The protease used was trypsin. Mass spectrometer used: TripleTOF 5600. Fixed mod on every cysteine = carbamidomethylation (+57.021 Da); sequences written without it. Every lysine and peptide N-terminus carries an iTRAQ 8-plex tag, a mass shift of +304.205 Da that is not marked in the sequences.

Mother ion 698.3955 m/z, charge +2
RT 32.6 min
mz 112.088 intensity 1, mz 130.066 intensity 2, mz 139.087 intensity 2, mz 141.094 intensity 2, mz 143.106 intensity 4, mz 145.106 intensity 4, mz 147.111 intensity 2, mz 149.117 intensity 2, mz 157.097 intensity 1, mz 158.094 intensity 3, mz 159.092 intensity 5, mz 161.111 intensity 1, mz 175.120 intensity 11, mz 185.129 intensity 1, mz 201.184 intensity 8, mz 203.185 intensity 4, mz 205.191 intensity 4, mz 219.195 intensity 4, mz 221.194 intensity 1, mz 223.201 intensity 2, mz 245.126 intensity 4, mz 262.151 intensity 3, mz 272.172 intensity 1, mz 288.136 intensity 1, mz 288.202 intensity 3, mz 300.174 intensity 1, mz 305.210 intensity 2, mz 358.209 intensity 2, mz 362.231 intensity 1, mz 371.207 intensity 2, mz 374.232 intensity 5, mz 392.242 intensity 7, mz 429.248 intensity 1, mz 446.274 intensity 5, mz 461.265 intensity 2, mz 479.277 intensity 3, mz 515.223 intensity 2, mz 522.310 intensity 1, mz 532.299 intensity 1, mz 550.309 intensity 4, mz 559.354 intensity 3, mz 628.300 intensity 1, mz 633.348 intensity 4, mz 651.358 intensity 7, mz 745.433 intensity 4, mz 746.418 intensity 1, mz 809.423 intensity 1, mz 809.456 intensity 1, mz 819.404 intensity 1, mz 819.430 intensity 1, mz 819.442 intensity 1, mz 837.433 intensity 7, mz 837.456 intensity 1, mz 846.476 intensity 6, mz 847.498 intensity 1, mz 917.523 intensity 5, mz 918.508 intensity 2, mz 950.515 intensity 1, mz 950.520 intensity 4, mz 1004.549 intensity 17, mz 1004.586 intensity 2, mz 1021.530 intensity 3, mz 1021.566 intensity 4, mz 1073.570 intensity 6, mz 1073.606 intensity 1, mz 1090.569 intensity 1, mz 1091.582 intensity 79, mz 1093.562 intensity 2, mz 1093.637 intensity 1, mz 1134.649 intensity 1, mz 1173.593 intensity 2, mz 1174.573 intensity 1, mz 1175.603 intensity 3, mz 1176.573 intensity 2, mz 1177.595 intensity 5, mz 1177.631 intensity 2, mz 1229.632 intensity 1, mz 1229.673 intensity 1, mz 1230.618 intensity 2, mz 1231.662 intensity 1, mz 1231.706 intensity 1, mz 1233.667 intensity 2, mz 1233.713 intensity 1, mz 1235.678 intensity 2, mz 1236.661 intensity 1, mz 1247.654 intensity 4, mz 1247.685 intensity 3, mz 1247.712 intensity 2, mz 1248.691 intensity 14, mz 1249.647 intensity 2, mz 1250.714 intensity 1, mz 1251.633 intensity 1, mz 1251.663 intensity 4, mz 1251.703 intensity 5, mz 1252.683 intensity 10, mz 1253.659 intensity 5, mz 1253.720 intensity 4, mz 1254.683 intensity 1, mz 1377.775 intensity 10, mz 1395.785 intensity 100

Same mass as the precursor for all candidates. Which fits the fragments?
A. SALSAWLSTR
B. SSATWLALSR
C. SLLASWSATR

The answer is B. Matching the b and y ions to the spectrum gives 3 for A, 16 for B and 3 for C.

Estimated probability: 0.99
Fragment annotation:
ion	m/z
y1	175.120
y2	262.151
y4	446.274
y5	559.354
y6	745.433
y7	846.476
y8	917.523
y9	1004.549
b1	392.242
b2	479.277
b3	550.309
b4	651.358
b5	837.433
b6	950.520
b7	1021.566
b8	1134.649
y1-NH3	158.094
y2-NH3	245.126
y3-NH3	358.209
y4-NH3	429.248
b2-H2O	461.265
b3-H2O	532.299
b4-H2O	633.348
b5-H2O	819.430
a3	522.310
precursor	1395.785
int WLA	371.207
R-NH3 immonium	112.088
W immonium	159.092
whole tag	305.210